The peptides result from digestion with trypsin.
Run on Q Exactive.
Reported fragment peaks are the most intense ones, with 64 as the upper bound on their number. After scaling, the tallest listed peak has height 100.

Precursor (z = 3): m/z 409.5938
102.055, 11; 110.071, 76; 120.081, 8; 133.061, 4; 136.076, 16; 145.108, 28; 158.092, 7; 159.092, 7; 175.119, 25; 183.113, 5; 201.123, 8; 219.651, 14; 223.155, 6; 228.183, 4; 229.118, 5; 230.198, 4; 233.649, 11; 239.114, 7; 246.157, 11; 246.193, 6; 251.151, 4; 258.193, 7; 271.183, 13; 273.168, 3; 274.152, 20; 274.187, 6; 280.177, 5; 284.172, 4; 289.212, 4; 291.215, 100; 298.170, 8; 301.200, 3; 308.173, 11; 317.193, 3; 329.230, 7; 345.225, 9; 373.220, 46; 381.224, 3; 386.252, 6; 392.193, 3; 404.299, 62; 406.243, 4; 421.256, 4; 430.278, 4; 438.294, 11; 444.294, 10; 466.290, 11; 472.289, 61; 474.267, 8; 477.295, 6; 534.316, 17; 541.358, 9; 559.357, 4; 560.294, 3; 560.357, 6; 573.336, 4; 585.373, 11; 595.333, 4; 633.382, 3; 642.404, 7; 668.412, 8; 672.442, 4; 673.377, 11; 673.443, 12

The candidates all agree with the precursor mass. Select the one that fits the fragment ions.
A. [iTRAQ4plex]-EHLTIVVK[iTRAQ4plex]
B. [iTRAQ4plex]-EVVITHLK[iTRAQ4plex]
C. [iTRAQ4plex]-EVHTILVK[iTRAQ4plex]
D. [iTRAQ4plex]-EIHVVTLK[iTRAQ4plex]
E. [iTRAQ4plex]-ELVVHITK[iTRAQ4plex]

Choice B ([iTRAQ4plex]-EVVITHLK[iTRAQ4plex]). Matches (b and y ions) = 2 for A, 9 for B, 3 for C, 3 for D and 4 for E.

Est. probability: 99%
Ion assignments: 102.055 E immonium, 110.071 H immonium, 145.108 tag ion, 223.155 int. HL-CO, 239.114 int. TH, 246.157 a1, 251.151 int. HL, 271.183 y3++, 274.152 b1, 274.187 y1-NH3, 291.215 y1, 345.225 a2, 373.220 b2, 404.299 y2, 444.294 a3, 472.289 b3, 541.358 y3, 585.373 b4, 642.404 y4, 668.412 b5-H2O